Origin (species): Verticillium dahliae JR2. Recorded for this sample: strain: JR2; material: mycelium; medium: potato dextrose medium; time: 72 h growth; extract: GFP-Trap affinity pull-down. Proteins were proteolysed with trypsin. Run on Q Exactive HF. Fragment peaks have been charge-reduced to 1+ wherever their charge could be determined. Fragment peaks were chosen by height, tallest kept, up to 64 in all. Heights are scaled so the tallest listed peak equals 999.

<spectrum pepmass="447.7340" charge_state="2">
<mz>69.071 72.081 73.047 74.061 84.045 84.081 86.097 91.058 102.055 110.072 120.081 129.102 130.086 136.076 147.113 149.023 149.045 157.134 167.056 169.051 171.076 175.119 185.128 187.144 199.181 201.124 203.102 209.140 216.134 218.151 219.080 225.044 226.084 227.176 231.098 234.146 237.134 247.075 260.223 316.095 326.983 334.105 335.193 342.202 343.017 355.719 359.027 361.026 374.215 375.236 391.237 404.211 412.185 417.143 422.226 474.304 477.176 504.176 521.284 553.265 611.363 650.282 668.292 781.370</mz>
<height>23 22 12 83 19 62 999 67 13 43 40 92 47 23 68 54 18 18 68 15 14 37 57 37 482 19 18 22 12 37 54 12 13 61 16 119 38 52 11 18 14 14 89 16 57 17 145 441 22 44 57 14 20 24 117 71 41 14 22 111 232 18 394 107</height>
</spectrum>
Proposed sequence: IIDMSTSK (confidence 99%)
Modified residues: none | Precursor error: +0.7 ppm | Matched intensity: 61% | Cleavages seen: 7 of 7 | Protein match: Eukaryotic translation initiation factor 5A (BJF96_g2494, A0A2J8CAU8) | Neutral mass: 893.453 Da
Assigned peaks:
imm T: 74.061
imm K-NH3: 84.081
imm L/I: 86.097
y1-H2O: 129.102
y1-NH3: 130.086
y1: 147.113
a2: 199.181
y4-NH3++: 203.102
y2-H2O: 216.134
internal MS: 219.080
b2: 227.176
y2: 234.146
internal DM: 247.075
internal DMS-H2O: 316.095
internal DMS: 334.105
y3: 335.193
b3: 342.202
y4-H2O: 404.211
y4: 422.226
y5: 553.265
y6-H2O: 650.282
y6: 668.292
y7: 781.370